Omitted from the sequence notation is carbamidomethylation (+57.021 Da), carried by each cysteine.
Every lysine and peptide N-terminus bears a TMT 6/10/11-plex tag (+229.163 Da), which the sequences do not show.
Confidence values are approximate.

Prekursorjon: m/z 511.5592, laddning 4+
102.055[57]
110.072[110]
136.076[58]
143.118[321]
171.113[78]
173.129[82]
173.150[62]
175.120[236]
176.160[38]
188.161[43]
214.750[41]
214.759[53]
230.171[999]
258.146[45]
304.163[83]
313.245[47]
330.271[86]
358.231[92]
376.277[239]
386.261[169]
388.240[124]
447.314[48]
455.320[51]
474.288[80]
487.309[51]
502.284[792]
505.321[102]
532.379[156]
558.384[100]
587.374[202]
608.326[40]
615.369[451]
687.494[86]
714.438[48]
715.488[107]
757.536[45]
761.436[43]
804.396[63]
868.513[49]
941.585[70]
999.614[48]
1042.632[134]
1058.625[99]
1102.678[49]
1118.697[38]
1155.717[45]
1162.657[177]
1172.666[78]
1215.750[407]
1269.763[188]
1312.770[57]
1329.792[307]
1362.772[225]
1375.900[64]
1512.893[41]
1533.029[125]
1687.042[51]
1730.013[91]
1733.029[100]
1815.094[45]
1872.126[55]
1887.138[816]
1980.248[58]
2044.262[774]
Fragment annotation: E immonium = 102.055, intact tag = 230.171, y(1) = 376.277, b(2) = 388.240, a(3) = 474.288, y(2)-H2O = 487.309, b(3) = 502.284, y(2) = 505.321, a(4) = 587.374, b(4) = 615.369, b(5) = 714.438, y(4) = 761.436, y(5) = 1118.697, y(6) = 1215.750, y(7)-NH3 = 1312.770, y(7) = 1329.792
Top candidate: SANLVNPKQQEK
Conf.: almost certain, 99%
Elemental formula: C81[13C]12H158N21[15N]3O26
Calculated mass: 2042.2093 Da
Precursor mass error: -0.8 ppm
Cleavages seen: 9 of 11
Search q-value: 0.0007
Source protein: Proline-serine-threonine phosphatase-interacting protein 2 (PSTPIP2, Q9H939)
Location: 161-172
Observed mass: 2042.208 Da

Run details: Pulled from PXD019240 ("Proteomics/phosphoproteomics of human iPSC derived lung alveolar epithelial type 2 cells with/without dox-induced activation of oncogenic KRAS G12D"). organism=Homo sapiens. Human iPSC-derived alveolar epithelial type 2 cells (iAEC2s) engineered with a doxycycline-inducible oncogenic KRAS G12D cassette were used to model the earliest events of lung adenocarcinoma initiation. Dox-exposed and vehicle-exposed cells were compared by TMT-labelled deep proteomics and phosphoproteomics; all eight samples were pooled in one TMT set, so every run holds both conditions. Digestion enzyme: trypsin. The mass spectrometer was Q Exactive HF-X. These are deconvoluted peaks, so an ion of higher charge, the precursor included, can appear at its 1+ m/z.